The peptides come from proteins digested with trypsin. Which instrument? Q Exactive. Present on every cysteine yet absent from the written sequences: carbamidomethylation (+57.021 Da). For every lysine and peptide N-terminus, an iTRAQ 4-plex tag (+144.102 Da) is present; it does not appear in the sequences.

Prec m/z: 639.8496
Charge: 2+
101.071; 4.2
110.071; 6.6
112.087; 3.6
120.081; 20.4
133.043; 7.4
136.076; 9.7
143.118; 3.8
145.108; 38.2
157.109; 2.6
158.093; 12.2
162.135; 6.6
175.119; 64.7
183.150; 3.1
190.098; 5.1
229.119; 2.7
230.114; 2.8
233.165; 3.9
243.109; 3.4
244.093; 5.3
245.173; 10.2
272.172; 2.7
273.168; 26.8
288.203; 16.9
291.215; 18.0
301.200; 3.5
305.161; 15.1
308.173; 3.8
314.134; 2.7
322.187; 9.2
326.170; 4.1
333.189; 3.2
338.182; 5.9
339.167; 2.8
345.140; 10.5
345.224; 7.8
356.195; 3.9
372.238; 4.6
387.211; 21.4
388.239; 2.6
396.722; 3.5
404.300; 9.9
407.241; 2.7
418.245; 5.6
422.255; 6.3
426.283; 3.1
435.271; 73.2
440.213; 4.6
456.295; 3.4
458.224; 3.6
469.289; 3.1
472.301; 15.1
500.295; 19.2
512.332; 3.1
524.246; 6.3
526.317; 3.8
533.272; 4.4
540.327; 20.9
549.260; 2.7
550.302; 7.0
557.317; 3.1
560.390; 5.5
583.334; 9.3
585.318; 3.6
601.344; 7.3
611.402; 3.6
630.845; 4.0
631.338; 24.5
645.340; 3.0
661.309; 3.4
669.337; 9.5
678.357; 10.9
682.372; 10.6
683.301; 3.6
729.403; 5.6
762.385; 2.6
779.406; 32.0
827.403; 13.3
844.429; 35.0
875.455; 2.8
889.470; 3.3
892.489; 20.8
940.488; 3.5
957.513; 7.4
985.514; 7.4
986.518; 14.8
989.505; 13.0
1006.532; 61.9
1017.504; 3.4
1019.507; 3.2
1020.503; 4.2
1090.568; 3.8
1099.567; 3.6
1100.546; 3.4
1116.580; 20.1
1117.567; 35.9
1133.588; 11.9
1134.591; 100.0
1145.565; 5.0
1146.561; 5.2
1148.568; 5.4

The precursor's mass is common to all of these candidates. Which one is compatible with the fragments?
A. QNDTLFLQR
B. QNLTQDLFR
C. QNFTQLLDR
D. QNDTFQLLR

B, sequence QNLTQDLFR.

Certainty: 99%
Explained peaks:
Q immonium	101.071
R-NH3 immonium	112.087
F immonium	120.081
cleaved tag	145.108
y1-H2O	157.109
y1-NH3	158.093
y1	175.119
int. DL	229.119
int. TQ	230.114
int. QD	244.093
a1	245.173
b1	273.168
y2-NH3	305.161
y2	322.187
int. TQD	345.140
b2	387.211
y3-NH3	418.245
y3	435.271
int. LTQD	458.224
a3	472.301
b3	500.295
y4-NH3	533.272
y4	550.302
b4-H2O	583.334
b4	601.344
p-H2O^2	630.845
p-NH3^2	631.338
y5	678.357
b5	729.403
y6-NH3	762.385
y6	779.406
b6-NH3	827.403
b6	844.429
y7-NH3	875.455
y7	892.489
b7-NH3	940.488
b7	957.513
y8-NH3	989.505
y8	1006.532